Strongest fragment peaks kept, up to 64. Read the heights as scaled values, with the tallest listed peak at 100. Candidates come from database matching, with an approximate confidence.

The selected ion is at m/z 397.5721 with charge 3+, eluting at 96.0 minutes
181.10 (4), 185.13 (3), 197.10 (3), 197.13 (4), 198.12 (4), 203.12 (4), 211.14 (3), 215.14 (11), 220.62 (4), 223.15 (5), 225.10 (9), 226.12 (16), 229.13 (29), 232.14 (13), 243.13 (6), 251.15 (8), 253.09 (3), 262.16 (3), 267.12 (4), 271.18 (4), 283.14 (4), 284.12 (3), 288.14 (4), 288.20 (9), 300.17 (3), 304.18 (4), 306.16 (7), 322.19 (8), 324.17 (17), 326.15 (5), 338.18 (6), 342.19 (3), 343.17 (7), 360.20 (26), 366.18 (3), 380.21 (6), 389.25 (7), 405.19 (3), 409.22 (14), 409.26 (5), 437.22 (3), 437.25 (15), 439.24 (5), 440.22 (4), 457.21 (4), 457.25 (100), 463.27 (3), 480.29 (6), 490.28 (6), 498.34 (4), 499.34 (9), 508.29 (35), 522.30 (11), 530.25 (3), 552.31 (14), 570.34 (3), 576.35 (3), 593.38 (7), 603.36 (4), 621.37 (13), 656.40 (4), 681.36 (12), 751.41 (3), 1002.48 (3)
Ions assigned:
232.14 → y2 +GR
360.20 → y3 +Q
457.25 → y4 +P
229.13 → y4(2+)
570.34 → y5 +L
324.17 → b3 +VSH
437.25 → b4 +L
508.29 → b5 +A
621.37 → b6 +L
342.19 → y3-18
343.17 → y3-17
439.24 → y4-18
440.22 → y4-17
220.62 → y4-17(2+)
306.16 → b3-18
490.28 → b5-18
603.36 → b6-18
409.26 → a4
480.29 → a5
593.38 → a6
185.13 → int LA
197.10 → int SH-28
198.12 → int PQ-28
211.14 → int LP
223.15 → int HL-28
225.10 → int SH
226.12 → int PQ
251.15 → int HL
283.14 → int PQG
322.19 → int HLA
338.18 → int SHL
409.22 → int SHLA
Sequences that fit:
1. VSHLALLPQGR (prob. 0.99)
Mods: none; Calculated mass: 1189.6931 Da; Mass error: +1.1 ppm; Bond coverage: 7 of 10; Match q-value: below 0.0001; Protein match: Succinate dehydrogenase, iron-sulfur protein (sdhB, Q8KAA1); Protein's organism: Chlorobaculum tepidum; Precursor neutral mass: 1189.694 Da

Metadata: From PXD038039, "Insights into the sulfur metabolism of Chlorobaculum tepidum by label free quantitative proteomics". Organism: Chlorobaculum tepidum TLS. Conditions of this sample: material: whole cell lysate; time: 20 hours post incubation. The peptides come from proteins digested with trypsin. Ions fragmented via HCD.